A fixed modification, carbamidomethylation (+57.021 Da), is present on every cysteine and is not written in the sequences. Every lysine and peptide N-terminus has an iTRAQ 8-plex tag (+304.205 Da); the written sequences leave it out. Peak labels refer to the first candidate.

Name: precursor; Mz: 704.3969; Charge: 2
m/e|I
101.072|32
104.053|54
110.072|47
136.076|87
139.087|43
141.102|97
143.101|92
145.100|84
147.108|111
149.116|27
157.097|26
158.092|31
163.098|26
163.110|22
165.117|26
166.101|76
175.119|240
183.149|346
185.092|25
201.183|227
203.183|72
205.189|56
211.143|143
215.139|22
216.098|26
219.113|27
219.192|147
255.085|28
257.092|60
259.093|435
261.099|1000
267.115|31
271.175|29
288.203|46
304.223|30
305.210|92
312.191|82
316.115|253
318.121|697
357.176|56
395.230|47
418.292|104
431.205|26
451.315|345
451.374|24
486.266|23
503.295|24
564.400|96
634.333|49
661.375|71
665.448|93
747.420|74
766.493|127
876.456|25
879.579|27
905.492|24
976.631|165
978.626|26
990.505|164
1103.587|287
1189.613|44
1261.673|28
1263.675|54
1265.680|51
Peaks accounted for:
175.119: y1+
288.203: y2+
503.295: y4+
634.333: y5+
747.420: y6+
876.456: y7+
990.505: y8+
418.292: b1+
661.375: b3+
905.492: b5+
158.092: y1-NH3+
271.175: y2-NH3+
486.266: y4-NH3+
1103.587: b7-NH3+
101.072: imm(Q)
104.053: imm(M)
305.210: tag ion
Best hit: LNELMSQIR [0.99]
Modifications: only the fixed ones; Formula: C53[13C]7H106N17[15N]O18S; Intensity explained: 19%; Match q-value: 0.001; Measured neutral mass: 1406.779 Da; Order not fixed by the main ion series: S6-Q7

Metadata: Proteolysis: trypsin. Instrument = Q Exactive.